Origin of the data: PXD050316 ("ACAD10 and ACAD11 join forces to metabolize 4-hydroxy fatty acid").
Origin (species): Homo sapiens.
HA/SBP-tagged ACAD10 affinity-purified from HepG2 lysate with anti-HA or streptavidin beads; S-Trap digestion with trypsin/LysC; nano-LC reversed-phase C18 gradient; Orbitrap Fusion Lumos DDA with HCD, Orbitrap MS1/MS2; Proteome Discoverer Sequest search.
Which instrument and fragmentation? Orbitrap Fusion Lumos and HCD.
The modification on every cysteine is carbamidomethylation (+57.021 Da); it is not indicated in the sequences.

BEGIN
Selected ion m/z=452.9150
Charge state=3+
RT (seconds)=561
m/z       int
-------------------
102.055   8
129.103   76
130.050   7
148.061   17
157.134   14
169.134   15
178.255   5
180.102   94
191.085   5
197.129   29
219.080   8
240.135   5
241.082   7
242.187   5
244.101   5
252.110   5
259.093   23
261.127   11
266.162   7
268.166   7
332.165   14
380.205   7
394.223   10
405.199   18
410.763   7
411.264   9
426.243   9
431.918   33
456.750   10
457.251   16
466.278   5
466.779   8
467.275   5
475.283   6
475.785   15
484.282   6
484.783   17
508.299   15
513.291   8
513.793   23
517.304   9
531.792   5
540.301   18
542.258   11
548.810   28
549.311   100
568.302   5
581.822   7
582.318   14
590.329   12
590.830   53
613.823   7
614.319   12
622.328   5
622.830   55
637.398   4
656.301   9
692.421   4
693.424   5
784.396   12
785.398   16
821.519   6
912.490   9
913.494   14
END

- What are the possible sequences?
  LM(ox)ALKKNHKEE (0.99)

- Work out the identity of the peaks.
  Imm-E (102.055) | y1-18 (130.050) | y1 (148.061) | b2-64 (197.129) | y2-18 (259.093) | b2 (261.127) | b3-64 (268.166) | b3 (332.165) | internal-KNH (380.205) | y3 (405.199) | y7^2+ (456.750) | internal-KKNH (508.299) | y8^2+ (513.291) | y9-17^2+ (540.301) | y4 (542.258) | y9^2+ (548.810) | y10-64^2+ (590.329) | y10^2+ (622.328) | y5 (656.301) | y6 (784.396) | y7 (912.490)